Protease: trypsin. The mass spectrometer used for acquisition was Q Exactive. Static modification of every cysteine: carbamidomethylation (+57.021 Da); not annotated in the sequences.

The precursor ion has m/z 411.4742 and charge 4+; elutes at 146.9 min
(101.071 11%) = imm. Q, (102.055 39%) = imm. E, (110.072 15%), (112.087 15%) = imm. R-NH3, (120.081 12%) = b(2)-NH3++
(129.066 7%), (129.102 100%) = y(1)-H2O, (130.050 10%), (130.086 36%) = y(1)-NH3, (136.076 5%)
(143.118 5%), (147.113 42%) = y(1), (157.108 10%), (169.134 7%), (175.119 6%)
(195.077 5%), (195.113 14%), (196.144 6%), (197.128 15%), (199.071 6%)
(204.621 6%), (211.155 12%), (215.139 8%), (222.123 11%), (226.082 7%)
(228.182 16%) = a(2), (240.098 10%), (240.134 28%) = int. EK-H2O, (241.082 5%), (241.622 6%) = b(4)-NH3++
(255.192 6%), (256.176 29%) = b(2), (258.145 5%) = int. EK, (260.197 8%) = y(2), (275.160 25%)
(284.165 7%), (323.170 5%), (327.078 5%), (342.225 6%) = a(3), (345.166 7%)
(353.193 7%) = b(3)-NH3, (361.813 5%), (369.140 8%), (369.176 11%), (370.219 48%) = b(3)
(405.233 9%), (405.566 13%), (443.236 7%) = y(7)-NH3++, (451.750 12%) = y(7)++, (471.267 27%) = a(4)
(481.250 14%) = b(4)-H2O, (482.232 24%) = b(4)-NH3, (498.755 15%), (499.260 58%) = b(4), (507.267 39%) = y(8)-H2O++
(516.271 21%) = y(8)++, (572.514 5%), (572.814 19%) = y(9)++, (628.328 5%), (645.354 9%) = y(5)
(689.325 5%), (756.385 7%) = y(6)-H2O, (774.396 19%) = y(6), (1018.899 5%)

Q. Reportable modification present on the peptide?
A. No, none to report.

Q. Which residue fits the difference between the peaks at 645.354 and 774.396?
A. The spacing of 129.042 matches glutamate (E), whose residue mass is 129.043.

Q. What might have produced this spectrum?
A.
* RVNELEKEEQQLK, confident

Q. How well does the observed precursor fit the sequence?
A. The theoretical m/z is 411.4744, which gives an error of -0.5 ppm.

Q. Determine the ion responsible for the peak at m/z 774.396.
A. m/z 774.396 is due to y(6), that is, the last 6 residues (EEQQLK), charge 1+.

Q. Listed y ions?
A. y1, y2, y5, y6, y7, y8 and y9.